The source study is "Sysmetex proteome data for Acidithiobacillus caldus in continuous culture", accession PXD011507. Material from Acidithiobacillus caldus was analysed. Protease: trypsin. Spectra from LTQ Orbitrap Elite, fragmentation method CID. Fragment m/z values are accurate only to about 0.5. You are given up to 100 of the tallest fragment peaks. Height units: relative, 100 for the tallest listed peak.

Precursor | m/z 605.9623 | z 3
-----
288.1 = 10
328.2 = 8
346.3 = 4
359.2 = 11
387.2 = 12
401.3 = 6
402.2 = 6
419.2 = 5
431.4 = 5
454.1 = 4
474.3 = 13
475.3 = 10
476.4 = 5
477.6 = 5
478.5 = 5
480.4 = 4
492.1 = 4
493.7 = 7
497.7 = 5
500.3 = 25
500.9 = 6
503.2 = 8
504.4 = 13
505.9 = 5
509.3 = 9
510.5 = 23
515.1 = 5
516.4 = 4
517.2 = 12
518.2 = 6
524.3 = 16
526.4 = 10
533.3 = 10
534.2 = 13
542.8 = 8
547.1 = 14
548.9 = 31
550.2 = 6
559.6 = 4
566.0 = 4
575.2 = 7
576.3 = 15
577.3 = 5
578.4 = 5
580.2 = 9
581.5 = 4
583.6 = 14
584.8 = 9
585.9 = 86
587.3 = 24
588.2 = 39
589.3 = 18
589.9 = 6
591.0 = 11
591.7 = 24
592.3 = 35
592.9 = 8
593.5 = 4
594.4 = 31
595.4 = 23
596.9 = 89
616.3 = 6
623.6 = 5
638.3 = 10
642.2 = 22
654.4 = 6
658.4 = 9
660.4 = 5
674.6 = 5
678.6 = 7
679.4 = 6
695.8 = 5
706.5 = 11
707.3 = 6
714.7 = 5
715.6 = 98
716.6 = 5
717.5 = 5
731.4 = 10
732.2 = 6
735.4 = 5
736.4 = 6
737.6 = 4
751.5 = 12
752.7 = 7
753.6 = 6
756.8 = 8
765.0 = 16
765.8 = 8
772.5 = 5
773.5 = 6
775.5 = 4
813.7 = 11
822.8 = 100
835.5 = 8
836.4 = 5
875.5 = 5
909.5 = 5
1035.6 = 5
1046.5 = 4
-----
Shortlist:
- [Carbamyl]-EDVFVHHSAIEGTGFK | favoured, 80%
Observed mass: 1814.865 Da
Peaks accounted for:
822.8 → y15 2+
715.6 → y13 2+
592.3 → y11 2+
548.9 → y15 3+
510.5 → y14 3+
642.2 → y12 2+
765.0 → y14 2+
534.2 → b4
387.2 → b3
751.5 → y7
359.2 → a3
533.3 → b9 2+
288.1 → b2
638.3 → y6
509.3 → y5
752.7 → y7 M+1
909.5 → y9
1046.5 → y10